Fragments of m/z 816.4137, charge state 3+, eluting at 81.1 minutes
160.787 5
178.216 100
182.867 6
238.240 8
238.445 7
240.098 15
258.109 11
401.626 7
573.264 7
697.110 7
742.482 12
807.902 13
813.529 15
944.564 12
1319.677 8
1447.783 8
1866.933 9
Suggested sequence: EQLDGLEK[+114.0429]TC[+57.0215]SQMAGVVQLVK [0.90]
Elemental formula: C102H175N29O36S2
Monoisotopic mass: 2446.2196 Da
Mass error: -0.1 ppm
Explained intensity: 29%
Cleavages seen: 5 of 20
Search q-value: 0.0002
Protein match: Mitochondrial potassium channel (CCDC51, Q96ER9)
Position in protein: 322-342
Species: Homo sapiens
Observed mass: 2446.219 Da
Order taken from the database: E1-Q2, L3-T9, C10-Q12, G15-K21
Interpreted peaks: y7 (742.482), y8 (813.529), y9 (944.564), y12 (1319.677), b2 (258.109), b2-H2O (240.098)

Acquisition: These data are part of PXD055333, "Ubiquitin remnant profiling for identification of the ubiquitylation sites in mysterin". Derived from Homo sapiens. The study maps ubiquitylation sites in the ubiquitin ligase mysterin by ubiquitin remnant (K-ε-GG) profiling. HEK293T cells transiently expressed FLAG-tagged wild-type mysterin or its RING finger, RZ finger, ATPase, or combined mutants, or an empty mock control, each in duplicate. Sample conditions: strain: HEK293T; material: cells; genotype: mysterin wild type overexpression; extract: K-ε-GG ubiquitin remnant peptide enrichment. Enzymatic digestion was performed using trypsin. For these measurements the instrument was Orbitrap Fusion Lumos and fragmentation was done by HCD.